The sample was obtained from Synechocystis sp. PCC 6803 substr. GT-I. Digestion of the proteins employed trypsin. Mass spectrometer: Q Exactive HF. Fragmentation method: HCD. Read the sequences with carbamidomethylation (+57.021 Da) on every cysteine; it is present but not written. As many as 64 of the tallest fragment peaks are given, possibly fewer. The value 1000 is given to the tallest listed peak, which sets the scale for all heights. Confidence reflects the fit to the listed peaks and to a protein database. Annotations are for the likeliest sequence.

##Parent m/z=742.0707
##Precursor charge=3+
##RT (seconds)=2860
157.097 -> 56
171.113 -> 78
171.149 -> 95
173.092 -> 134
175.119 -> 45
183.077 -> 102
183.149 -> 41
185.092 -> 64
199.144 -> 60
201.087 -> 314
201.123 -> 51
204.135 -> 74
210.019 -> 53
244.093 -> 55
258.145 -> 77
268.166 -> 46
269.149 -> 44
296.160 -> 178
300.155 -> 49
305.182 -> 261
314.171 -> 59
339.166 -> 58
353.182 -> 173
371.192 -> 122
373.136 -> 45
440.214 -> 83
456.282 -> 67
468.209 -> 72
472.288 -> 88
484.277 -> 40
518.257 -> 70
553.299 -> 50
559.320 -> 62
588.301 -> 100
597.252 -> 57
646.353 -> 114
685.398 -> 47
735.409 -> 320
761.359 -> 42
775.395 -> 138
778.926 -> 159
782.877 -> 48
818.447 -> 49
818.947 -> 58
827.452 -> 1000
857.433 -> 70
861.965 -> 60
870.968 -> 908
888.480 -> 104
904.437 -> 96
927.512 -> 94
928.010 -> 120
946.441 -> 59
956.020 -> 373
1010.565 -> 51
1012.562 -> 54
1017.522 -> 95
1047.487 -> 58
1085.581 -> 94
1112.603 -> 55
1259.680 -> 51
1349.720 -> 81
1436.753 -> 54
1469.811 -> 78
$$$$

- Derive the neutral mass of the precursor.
  2223.190 Da = 3 × (m/z − 1.00728).

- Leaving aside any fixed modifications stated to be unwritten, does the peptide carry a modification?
  No modification to report.

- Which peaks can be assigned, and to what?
  157.10 [SP-28 internal], 171.11 [LG internal], 173.09 [a2], 183.08 [b2-18], 185.09 [SP internal], 201.09 [b2], 201.12 [LS internal], 204.14 [y2], 258.15 [GLS internal], 296.16 [b3-18], 305.18 [y3], 314.17 [b3], 353.18 [b4-18], 371.19 [b4], 456.28 [a5], 484.28 [b5], 553.30 [b6-18], 588.30 [y6], 735.41 [y14^2], 778.93 [y15^2], 818.45 [y16-18^2], 818.95 [y16-18^2 isotope], 827.45 [y16^2], 857.43 [y9], 861.97 [y17-18^2], 870.97 [y17^2], 927.51 [y18^2], 928.01 [y18^2 isotope], 956.02 [y19^2], 1012.56 [y20^2], 1112.60 [b11], 1259.68 [y12], 1469.81 [y14]

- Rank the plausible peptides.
  1) EALGLSPSPLFVRPTAPADTGK | 99%

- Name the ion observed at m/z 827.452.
  The identity of the m/z 827.452 peak is y16^2: the last 16 residues (PSPLFVRPTAPADTGK), charge 2+.

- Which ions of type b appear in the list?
  b2, b3, b4, b5 and b11.

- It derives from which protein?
  Aconitate hydratase B (acnB, P74582), residues 349 to 370.

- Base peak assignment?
  Ion y16^2 is the peak at m/z 827.452: the last 16 residues (PSPLFVRPTAPADTGK), charge 2+.